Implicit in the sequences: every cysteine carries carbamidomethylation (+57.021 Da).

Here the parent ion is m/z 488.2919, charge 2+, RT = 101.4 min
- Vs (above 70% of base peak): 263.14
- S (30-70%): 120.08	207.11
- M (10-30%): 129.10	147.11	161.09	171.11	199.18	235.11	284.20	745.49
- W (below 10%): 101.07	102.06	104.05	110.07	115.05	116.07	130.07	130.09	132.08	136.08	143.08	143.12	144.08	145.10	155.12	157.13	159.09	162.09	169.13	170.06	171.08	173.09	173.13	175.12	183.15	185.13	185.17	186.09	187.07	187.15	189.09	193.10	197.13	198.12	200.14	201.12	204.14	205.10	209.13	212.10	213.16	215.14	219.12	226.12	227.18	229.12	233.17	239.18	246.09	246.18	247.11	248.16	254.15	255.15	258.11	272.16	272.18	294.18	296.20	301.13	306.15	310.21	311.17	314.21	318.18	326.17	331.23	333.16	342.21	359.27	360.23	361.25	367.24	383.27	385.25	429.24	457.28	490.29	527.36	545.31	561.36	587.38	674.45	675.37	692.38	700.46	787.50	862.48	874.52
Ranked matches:
1. TSSLLDLVK	90%
Mods: none
Monoisotopic mass: 974.5648 Da
Share of listed intensity explained: 15%
Backbone bonds with an ion: 7 of 8
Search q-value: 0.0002
Observed mass: 974.569 Da
Marked peaks: 147.11 y1, 129.10 y1-H2O, 161.09 a2, 246.18 y2, 130.09 y1-NH3, 787.50 y7, 189.09 b2, 587.38 y5, 171.08 b2-H2O, 385.25 y7-H2O++, 258.11 b3-H2O, 359.27 y3, 700.46 y6, 874.52 y8

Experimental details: The sample originates from Candida albicans. Conditions of this sample: material: isolated mitochondria; extract: FASP trypsin digest. The peptides result from digestion with trypsin. Fragmentation was carried out by HCD, with LTQ Orbitrap Elite as the instrument.